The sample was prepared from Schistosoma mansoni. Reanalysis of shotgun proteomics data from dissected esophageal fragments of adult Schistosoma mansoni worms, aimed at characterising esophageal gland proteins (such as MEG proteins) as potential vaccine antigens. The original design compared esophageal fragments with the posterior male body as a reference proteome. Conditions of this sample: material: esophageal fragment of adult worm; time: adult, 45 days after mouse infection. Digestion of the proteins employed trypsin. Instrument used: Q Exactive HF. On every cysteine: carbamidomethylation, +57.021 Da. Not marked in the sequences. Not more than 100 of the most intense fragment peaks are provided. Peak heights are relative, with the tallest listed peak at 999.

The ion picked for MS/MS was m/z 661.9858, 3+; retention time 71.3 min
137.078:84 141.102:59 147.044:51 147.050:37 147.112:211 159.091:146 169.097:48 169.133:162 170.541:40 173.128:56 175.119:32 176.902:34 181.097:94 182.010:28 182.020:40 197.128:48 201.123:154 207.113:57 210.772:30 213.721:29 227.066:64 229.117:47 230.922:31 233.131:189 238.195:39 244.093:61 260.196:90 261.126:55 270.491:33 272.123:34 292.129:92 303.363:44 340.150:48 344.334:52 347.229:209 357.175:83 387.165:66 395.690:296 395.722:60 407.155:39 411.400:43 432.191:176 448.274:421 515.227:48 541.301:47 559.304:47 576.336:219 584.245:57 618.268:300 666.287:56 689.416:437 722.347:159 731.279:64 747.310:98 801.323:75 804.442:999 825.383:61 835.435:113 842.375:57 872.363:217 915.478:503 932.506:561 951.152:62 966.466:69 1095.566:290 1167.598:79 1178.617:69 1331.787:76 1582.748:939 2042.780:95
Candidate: M(ox)IGNWEAAYQDLQTSLK
ID confidence: near certain, 99%
PTMs: oxidation on M1 | Formula: C87H134N22O29S | Calculated mass: 1982.9408 Da | Share of listed intensity explained: 63% | Protein's organism: Schistosoma mansoni | Neutral mass: 1982.936 Da
Fragment assignments:
147.112: y1
159.091: imm W
173.128: internal SL-CO
197.128: b2-CH4SO
201.123: internal SL
229.117: internal DL
233.131: a2
244.093: internal QD
260.196: y2
261.126: b2
272.123: internal EAA
292.129: internal YQ
347.229: y3
357.175: internal QDL
387.165: internal WEA
407.155: internal YQD
432.191: b4
448.274: y4
559.304: y5-NH3
576.336: y5
618.268: b5
689.416: y6
747.310: b6
801.323: b7-NH3
804.442: y7
825.383: b8-CH4SO
872.363: b8-NH3
915.478: y8-NH3
932.506: y8
1095.566: y9